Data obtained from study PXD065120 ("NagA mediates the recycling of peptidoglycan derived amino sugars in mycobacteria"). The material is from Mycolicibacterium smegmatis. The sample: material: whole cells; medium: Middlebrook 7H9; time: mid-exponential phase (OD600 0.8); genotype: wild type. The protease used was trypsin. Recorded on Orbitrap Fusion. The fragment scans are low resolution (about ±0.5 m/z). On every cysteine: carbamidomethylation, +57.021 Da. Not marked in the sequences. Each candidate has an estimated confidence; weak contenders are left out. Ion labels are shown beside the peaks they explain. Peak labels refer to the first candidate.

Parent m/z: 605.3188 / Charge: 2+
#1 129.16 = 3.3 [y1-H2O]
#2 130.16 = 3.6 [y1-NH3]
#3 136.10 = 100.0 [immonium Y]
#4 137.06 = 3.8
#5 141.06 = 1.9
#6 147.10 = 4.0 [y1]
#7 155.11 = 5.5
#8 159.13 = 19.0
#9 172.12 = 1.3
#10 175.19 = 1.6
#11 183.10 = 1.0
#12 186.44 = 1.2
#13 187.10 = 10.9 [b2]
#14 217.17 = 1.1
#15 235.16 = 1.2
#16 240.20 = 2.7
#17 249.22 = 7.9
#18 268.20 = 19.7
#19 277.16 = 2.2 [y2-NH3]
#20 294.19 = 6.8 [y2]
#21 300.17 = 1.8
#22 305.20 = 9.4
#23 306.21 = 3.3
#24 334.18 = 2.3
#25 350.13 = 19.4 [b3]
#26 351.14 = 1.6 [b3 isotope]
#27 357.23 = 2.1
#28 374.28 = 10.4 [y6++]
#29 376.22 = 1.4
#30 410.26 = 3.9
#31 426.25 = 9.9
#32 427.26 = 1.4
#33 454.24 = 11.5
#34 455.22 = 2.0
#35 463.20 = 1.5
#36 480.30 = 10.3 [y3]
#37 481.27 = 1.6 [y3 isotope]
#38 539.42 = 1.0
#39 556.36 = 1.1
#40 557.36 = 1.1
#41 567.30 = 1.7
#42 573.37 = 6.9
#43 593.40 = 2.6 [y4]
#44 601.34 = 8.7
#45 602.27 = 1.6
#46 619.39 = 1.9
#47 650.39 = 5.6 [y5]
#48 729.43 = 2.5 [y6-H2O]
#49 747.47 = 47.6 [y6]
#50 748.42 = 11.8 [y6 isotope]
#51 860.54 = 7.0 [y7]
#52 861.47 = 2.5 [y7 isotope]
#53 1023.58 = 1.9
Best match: DAYLPGLWFK
Confidence: 99%
PTMs: none
Molecular formula: C61H84N12O14
Calculated mass: 1208.6230 Da
Bond coverage: 8 of 9
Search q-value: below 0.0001
Order not shown by the fragments: D1-A2